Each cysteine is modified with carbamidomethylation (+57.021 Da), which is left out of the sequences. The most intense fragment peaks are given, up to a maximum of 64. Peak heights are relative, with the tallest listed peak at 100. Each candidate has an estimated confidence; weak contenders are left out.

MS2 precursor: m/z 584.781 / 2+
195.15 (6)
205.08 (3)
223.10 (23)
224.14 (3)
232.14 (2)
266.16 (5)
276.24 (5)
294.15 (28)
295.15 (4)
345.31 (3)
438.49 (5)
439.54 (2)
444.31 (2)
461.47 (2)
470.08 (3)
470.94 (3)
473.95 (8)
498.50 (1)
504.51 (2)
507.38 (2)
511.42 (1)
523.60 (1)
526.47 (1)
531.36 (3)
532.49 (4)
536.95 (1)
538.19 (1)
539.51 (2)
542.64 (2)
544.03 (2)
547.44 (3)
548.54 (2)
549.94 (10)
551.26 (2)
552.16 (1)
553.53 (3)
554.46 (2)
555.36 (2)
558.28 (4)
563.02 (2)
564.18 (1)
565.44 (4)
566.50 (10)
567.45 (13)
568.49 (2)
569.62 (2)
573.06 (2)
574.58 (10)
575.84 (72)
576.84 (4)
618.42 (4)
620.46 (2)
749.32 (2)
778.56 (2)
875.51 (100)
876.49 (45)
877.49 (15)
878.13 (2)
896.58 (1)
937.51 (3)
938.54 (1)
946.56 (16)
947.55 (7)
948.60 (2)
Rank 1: [Formyl]-GHAPCSSVLGR
Confidence: 0.80
Precursor neutral mass: 1167.547 Da
Matched peaks: y2 +GR 232.14; y3 +L 345.31; y4 +V 444.31; y5 +S 531.36; y6 +S 618.42; y7 +C 778.56; y8 +P 875.51; y9 +A 946.56; y9++ 473.95; b2 +[Formyl]-GH 223.10; b3 +A 294.15; b5 +PC 551.26; b9 937.51; b2-H2O 205.08; a2 195.15; a3 266.16; parent-H2O++ 575.84; y8 13C 876.49; b9 13C 938.54; y9 13C 947.55

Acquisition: Derived from Homo sapiens. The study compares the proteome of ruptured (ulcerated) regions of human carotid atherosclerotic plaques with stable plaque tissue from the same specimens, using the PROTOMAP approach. 100 µg protein extract separated on 10% SDS-PAGE; each lane cut into 22 bands, in-gel trypsin digestion; label-free LC-MS/MS on LTQ or LTQ Orbitrap Velos. The proteins had been digested by trypsin. The peptide ions were fragmented by CID. Fragment m/z values are accurate only to about 0.5.